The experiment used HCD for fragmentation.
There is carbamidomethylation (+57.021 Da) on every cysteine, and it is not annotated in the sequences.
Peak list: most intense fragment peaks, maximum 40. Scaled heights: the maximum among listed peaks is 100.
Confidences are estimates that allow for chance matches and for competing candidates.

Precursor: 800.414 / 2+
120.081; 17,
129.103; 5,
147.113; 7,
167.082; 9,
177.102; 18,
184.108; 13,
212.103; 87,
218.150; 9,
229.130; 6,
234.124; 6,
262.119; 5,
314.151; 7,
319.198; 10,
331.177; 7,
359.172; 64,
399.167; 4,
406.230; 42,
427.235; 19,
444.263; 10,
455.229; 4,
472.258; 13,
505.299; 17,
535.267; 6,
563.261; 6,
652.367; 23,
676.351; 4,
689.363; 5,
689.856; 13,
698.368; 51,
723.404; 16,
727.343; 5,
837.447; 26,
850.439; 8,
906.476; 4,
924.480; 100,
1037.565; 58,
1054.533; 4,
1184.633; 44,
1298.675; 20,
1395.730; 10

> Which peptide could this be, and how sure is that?
GFPNFLSNAFVSTAK
Estimated confidence: near certain
Competing matches: -

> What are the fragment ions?
147.113 y_1, 218.150 y_2, 319.198 y_3, 406.230 y_4, 505.299 y_5, 652.367 y_6, 723.404 y_7, 837.447 y_8, 924.480 y_9, 1037.565 y_10, 1184.633 y_11, 1298.675 y_12, 1395.730 y_13, 698.368 y_13^2, 563.261 b_5, 676.351 b_6, 129.103 y_1-H2O, 906.476 y_9-H2O, 689.363 y_13-H2O^2, 689.856 y_13-NH3^2, 399.167 b_4-NH3, 177.102 a_2, 535.267 a_5, 184.108 internal-PN-CO, 212.103 internal-PN, 234.124 internal-NF-CO, 262.119 internal-NF, 359.172 internal-FPN, 472.258 internal-PNFL, 120.081 Imm-F

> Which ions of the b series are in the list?
b5 and b6.

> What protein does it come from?
Tudor-interacting repair regulator protein (NUDT16L1, Q9BRJ7), residues 156 to 170.

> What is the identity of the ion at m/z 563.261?
m/z 563.261 is identified as b_5, representing the first 5 residues (GFPNF), charge 1+.

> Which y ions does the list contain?
y1, y2, y3, y4, y5, y6, y7, y8, y9, y10, y11, y12 and y13.